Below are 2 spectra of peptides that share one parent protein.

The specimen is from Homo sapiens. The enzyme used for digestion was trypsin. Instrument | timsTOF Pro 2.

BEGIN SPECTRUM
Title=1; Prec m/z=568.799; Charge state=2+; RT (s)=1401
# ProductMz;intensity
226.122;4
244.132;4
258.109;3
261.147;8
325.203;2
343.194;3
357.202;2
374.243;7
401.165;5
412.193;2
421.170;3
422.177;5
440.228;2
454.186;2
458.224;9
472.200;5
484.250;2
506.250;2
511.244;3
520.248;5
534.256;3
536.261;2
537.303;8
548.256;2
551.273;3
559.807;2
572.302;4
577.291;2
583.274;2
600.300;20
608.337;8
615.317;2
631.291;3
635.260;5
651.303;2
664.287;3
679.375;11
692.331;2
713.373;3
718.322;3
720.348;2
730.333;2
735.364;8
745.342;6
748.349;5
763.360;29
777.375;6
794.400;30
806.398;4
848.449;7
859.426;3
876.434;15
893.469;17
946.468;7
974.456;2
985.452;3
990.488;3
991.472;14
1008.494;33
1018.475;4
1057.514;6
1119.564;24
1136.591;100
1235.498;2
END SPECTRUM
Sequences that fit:
1. KDVDAAYLNK (prob. 99%)
Identified fragments: b2-H2O 226.122; b2 244.132; internal DAA 258.109; b3 343.194; y3 374.243; internal DVDA 401.165; internal DAAY 421.170; b4 458.224; b5-H2O 511.244; y4 537.303; a6 572.302; b6-NH3 583.274; b6 600.300; y5 608.337; y6 679.375; a7 735.364; b7-H2O 745.342; b7 763.360; y7-NH3 777.375; y7 794.400; a8 848.449; b8-NH3 859.426; b8 876.434; y8 893.469; b9 990.488; y9-NH3 991.472; y9 1008.494; precursor 1136.591

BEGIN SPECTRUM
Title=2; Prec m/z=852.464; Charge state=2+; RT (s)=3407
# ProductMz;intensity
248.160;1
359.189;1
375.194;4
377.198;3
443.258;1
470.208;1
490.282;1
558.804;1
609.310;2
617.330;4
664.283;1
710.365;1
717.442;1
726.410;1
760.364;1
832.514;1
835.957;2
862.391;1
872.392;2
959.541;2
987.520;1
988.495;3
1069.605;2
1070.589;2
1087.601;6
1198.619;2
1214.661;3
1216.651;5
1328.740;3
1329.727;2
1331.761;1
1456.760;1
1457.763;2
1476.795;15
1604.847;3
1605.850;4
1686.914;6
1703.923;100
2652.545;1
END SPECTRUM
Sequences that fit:
1. VQFLEQQNKVLETK (prob. 99%)
Identified fragments: y2 248.160; y3-H2O 359.189; b3 375.194; y3 377.198; y4 490.282; b5 617.330; y6 717.442; y8 959.541; y9-H2O 1069.605; y9-NH3 1070.589; y9 1087.601; y10-H2O 1198.619; b10 1214.661; y10 1216.651; y11 1329.727; b12 1456.760; b12 isotope 1457.763; y12 1476.795; y13 1604.847; y13 isotope 1605.850; precursor 1703.923

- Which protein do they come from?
  Keratin, type II cytoskeletal 4 (KRT4, P19013).

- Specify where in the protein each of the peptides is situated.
  VQFLEQQNKVLETK (155-168), KDVDAAYLNK (246-255).

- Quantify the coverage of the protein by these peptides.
  5% coverage, from 24 of 520 residues.